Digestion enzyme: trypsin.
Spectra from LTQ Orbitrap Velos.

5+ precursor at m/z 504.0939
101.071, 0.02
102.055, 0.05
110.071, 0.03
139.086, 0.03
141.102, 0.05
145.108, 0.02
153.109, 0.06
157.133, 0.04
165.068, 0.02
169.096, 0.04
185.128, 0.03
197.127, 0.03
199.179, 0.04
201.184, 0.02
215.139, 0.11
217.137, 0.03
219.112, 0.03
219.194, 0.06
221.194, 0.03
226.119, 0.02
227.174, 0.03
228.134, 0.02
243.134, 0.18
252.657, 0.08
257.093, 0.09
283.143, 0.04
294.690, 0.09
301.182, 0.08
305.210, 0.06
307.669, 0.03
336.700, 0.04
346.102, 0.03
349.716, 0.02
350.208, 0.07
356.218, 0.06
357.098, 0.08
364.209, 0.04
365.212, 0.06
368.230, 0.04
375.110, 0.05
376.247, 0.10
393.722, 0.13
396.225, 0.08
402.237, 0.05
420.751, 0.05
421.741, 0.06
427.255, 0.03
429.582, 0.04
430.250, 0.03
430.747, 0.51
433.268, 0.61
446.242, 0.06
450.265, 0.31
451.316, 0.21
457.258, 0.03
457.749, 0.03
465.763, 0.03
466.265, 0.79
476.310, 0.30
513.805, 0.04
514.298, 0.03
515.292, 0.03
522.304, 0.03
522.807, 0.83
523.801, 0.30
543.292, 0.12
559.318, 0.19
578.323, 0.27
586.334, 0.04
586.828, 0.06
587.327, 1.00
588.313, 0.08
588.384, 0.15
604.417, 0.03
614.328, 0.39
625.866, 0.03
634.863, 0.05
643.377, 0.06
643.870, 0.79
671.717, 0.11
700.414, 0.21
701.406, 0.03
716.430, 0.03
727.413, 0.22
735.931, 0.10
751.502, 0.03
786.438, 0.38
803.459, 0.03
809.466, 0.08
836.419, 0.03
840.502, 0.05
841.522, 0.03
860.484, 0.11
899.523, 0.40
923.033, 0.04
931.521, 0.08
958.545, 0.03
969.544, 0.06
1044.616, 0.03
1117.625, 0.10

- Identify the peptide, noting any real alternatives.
  (itraq8)-AGAPAGGLFAILELAGSQHK(itraq8) - 0.99

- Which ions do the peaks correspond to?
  {"Q immonium": 101.071, "E immonium": 102.055, "H immonium": 110.071, "internal AP-CO": 141.102, "internal AI-CO": 157.133, "internal AP": 169.096, "internal AI": 185.128, "internal IL-CO": 199.179, "internal LE-CO": 215.139, "internal FA": 219.112, "internal GAP": 226.119, "internal IL": 227.174, "internal GGL": 228.134, "internal LE": 243.134, "y2²⁺": 294.690, "whole tag": 305.210, "y3-NH3²⁺": 350.208, "internal ILE": 356.218, "b1": 376.247, "y4-NH3²⁺": 393.722, "internal PAGGL": 396.225, "y4²⁺": 402.237, "y5-H2O²⁺": 421.741, "internal AILE": 427.255, "y9³⁺": 429.582, "y5²⁺": 430.747, "b2": 433.268, "y1": 451.316, "y6-H2O²⁺": 457.258, "y6-NH3²⁺": 457.749, "y6²⁺": 466.265, "a3": 476.310, "y7-H2O²⁺": 513.805, "y7-NH3²⁺": 514.298, "y7²⁺": 522.807, "internal PAGGLF": 543.292, "y8-H2O²⁺": 578.323, "y8²⁺": 587.327, "y9-H2O²⁺": 634.863, "y9²⁺": 643.870, "y17³⁺": 671.717, "y10²⁺": 700.414, "y3": 716.430, "y11-NH3²⁺": 727.413, "y11²⁺": 735.931, "b7": 786.438, "y4": 803.459, "y12²⁺": 809.466, "y5": 860.484, "b8": 899.523, "y15²⁺": 923.033, "y6": 931.521, "y16²⁺": 958.545, "y7": 1044.616, "b10": 1117.625}

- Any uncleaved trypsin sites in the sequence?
  No, none.

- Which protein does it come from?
  Large ribosomal subunit protein bL21m (PTTT1_LOCUS43580, A0A8J9T413), residues 102 to 121.